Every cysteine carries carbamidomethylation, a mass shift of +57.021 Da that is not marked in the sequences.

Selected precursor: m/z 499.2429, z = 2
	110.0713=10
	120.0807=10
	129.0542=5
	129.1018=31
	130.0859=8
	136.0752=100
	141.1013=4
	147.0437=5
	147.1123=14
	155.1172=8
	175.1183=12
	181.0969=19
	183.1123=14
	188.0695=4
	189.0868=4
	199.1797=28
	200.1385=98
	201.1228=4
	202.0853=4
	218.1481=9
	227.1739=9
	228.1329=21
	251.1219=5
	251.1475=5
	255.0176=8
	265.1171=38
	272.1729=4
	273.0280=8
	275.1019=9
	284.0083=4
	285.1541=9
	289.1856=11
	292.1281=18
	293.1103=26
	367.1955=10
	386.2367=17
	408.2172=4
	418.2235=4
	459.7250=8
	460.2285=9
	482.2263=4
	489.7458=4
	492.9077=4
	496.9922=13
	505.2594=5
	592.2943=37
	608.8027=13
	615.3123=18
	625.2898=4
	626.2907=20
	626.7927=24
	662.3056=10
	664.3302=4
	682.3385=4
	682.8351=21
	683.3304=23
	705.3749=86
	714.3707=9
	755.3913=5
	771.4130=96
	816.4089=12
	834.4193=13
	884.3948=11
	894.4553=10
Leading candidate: YQ[Deamidated]LSSEAAK
Probability: 99%
Molecular formula: C43H68N10O17 | Calculated mass: 996.4764 Da | Explained intensity: 47% | Bonds covered: 8 of 8 | Source protein: Vacuolar protein sorting-associated protein 45 (VPS45, Q9NRW7) | Location: 177-185
Labelled peaks: 136.0752 -> Y immonium, 200.1385 -> y2-H2O, 705.3749 -> y7, 265.1171 -> a2, 592.2943 -> y6, 129.1018 -> y1-H2O, 293.1103 -> b2, 147.1123 -> y1, 834.4193 -> y8, 816.4089 -> y8-H2O, 289.1856 -> y3, 275.1019 -> b2-H2O, 218.1481 -> y2, 130.0859 -> y1-NH3, 505.2594 -> y5, 418.2235 -> y4, 201.1228 -> y2-NH3

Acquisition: The sample is from Homo sapiens. Peptides were generated by digestion with trypsin. MS2 fragmentation method: HCD.